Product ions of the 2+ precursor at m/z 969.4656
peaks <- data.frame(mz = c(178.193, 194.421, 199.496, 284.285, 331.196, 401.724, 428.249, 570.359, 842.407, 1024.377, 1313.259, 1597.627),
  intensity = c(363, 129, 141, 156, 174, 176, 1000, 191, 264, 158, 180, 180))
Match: EDLLSHFYETGAFPPSK
How sure: 60%
Runners-up: none close
Neutral mass: 1936.917 Da
Annotated peaks: 331.196 = y3+ | 428.249 = y4+ | 842.407 = b7+

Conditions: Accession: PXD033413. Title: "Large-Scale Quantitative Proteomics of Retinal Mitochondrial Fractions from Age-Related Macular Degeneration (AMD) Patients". The sample derives from Homo sapiens. Enzyme: trypsin. The experiment used Orbitrap Fusion Lumos as its mass spectrometer.